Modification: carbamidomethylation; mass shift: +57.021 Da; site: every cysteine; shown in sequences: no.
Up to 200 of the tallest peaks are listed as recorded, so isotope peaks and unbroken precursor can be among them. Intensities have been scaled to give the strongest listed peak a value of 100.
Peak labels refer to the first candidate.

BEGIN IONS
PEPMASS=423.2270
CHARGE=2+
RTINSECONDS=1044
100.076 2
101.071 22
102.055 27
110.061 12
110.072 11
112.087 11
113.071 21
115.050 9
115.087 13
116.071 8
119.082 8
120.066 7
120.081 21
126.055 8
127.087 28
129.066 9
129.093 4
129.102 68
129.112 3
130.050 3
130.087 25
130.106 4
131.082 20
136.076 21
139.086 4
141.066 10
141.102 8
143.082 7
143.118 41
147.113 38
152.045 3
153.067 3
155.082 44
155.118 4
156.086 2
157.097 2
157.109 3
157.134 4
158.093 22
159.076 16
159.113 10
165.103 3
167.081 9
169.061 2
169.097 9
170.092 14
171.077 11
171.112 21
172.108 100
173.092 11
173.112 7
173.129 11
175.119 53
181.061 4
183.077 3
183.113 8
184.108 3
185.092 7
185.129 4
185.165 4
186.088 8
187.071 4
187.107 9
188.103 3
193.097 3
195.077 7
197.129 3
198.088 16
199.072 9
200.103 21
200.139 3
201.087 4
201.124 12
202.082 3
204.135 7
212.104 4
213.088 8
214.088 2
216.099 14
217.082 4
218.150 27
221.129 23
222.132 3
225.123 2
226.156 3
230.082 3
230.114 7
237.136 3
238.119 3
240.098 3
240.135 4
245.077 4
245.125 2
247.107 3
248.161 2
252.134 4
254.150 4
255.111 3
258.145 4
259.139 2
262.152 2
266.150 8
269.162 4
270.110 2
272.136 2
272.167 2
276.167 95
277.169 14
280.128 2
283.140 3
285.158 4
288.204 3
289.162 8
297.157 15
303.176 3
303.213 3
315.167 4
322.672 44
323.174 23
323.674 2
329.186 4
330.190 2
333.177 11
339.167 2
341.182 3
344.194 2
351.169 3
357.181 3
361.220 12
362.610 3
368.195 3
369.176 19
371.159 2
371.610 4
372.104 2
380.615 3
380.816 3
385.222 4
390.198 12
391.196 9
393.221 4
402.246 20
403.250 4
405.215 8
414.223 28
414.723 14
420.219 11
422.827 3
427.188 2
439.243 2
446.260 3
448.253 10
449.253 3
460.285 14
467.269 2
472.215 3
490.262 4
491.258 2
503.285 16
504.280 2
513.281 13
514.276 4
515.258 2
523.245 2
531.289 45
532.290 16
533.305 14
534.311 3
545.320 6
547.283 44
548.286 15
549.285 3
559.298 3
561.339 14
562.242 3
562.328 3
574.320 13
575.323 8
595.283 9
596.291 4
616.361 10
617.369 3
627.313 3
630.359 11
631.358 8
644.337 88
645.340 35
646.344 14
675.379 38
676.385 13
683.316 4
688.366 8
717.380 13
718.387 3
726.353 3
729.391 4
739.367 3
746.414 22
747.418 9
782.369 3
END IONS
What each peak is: [(175.12, "y1 +R"), (289.16, "y2 +N"), (402.25, "y3 +L"), (531.29, "y4 +E"), (266.15, "y4++"), (630.36, "y5 +V"), (216.10, "b2 +QS"), (315.17, "b3 +V"), (157.11, "y1-H2O"), (158.09, "y1-NH3"), (272.14, "y2-NH3"), (385.22, "y3-NH3"), (513.28, "y4-H2O"), (198.09, "b2-H2O"), (199.07, "b2-NH3"), (297.16, "b3-H2O"), (101.07, "a1"), (188.10, "a2"), (414.22, "prec-H2O++"), (102.06, "imm E"), (112.09, "imm R-NH3"), (129.11, "imm R"), (403.25, "y3 13C"), (414.72, "prec-H2O++ 13C"), (532.29, "y4 13C"), (631.36, "y5 13C")]
Interpretation: QSVELNR (very high, 99%)
Mods: none
Intensity explained: 18%
Source protein: Photosystem II reaction center protein L (psbL, P56339)
Precursor neutral mass: 844.439 Da
Order taken from the database: Q1-S2
Another precursor seems to contribute: VANTVSVR/2 at m/z 423.25, with b2 171.11, b3 285.16, y3 361.22, y4 460.29, y5 561.34, y6 675.38, y7 746.41

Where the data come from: This one is from Chlorella vulgaris. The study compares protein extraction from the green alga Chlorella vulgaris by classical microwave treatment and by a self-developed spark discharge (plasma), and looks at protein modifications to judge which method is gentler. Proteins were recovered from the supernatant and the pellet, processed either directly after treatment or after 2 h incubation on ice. Sample conditions: material: whole cells; treatment: spark discharge; extract: pellet; time: directly processed. The digestion used trypsin. Instrument: Q Exactive; fragmentation: HCD.